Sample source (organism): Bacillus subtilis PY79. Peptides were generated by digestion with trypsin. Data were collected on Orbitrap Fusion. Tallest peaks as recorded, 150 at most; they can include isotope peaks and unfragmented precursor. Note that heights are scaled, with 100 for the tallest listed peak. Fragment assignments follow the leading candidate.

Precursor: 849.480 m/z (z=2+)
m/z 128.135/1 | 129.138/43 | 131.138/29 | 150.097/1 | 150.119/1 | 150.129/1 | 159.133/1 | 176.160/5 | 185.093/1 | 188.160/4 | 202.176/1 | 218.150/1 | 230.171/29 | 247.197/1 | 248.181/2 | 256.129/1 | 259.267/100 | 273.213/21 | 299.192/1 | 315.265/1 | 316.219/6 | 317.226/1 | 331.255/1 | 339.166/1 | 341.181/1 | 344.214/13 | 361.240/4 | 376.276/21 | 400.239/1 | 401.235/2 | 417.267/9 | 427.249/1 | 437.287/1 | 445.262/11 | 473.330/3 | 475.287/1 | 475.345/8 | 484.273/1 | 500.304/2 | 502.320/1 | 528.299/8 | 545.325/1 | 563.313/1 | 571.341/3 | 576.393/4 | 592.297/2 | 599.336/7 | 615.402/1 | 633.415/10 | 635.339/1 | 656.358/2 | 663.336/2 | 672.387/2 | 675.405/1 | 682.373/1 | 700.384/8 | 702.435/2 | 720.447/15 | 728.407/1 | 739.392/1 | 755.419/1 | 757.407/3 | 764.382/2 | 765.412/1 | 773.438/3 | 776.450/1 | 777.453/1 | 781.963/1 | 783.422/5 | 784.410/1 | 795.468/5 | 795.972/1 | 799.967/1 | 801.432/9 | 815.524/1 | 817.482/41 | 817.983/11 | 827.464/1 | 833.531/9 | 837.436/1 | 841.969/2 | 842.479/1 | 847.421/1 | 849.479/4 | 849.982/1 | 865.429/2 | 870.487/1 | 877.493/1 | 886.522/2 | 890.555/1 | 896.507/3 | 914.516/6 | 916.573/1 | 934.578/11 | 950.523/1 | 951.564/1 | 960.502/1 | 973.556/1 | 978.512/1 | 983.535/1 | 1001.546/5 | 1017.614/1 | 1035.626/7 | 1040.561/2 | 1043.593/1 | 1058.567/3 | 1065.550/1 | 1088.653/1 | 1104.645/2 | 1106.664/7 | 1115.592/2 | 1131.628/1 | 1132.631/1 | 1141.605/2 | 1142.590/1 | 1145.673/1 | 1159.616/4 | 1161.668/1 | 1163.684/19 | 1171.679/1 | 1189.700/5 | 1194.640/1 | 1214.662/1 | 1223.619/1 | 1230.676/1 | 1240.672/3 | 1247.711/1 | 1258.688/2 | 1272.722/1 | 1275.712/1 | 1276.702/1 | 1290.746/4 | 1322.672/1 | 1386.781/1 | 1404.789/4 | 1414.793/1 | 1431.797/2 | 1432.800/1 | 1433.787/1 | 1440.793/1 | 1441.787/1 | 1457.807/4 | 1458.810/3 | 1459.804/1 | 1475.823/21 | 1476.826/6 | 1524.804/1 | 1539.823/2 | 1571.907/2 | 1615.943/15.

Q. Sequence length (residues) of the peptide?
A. Length: 12 residues.

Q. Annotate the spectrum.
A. y1 +K[+229.1629] at 376.276; y2 +V at 475.345; y3 +T at 576.393; y4 +G at 633.415; y5 +S at 720.447; y6 +L at 833.531; y6(2+) at 417.267; y7 +T at 934.578; y8 +T at 1035.626; y9 +A at 1106.664; b1 +[+229.1629]-N at 344.214; b2 +T at 445.262; b3 +M[+15.9949] at 592.297; b4 +A at 663.336; b5 +T at 764.382; b6 +T at 865.429; b7 +L at 978.512; b8 +S at 1065.550; b10 +GT at 1223.619; y4-H2O at 615.402; y5-H2O at 702.435; y6-H2O at 815.524; y7-H2O at 916.573; y8-H2O at 1017.614; y9-H2O at 1088.653; y9-NH3(2+) at 545.325; y10-CH4SO at 1189.700; y11-CH4SO at 1290.746; b2-H2O at 427.249; b3-CH4SO at 528.299; b4-CH4SO at 599.336; b5-CH4SO at 700.384; b6-CH4SO at 801.432; b6-H2O at 847.421; b7-CH4SO at 914.516; b7-H2O at 960.502; b8-CH4SO at 1001.546; b9-CH4SO at 1058.567; b10-CH4SO at 1159.616; b11-CH4SO at 1258.688; a1 at 316.219; a4 at 635.339; a6 at 837.436; a7 at 950.523; prec-CH4SO(2+) at 817.482; prec(2+) at 849.479; tag ion at 230.171; reporter ion at 128.135; reporter ion at 129.138; reporter ion at 131.138; prec-CH4SO(2+) M+1 at 817.983; prec(2+) M+1 at 849.982

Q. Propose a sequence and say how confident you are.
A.
#1 [+229.1629]-NTM[+15.9949]ATTLSGTVK[+229.1629], very high, 99%

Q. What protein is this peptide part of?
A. Oligopeptidase PepF (pepF, O31605), residues 296 to 307.

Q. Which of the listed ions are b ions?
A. b1, b2, b3, b4, b5, b6, b7, b8 and b10.